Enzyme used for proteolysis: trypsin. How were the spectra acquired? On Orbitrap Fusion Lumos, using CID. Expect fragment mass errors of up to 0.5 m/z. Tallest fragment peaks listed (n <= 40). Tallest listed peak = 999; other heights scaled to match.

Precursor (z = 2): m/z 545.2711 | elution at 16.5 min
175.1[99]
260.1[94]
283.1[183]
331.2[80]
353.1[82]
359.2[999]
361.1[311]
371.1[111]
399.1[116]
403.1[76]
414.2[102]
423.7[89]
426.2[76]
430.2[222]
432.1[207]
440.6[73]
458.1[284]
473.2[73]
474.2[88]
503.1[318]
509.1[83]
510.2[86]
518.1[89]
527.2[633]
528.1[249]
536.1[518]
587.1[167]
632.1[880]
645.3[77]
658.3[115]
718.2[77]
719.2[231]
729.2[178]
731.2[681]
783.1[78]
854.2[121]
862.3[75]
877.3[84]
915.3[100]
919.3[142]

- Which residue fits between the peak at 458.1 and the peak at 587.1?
  Delta = 129.0; match: glutamate (E) (residue mass 129.0).

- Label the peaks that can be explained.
  y1	175.1
y3	361.1
y4	432.1
y5	503.1
y6	632.1
y7	731.2
y8	862.3
y9	919.3
b4	359.2
b5	458.1
b6	587.1
b7	658.3
b8	729.2
b10	915.3
a4	331.2
a5	430.2
prec-H2O++	536.1

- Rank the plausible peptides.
  LGGMVEAAGER, probability 99%

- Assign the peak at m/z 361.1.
  The annotation at m/z 361.1 is y3, which stands for the last 3 residues (GER), charge 1+.

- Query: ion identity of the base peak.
  That's b4 at m/z 359.2, in other words the first 4 residues (LGGM), charge 1+.

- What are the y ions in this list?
  y1, y3, y4, y5, y6, y7, y8 and y9.

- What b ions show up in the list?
  b4, b5, b6, b7, b8 and b10.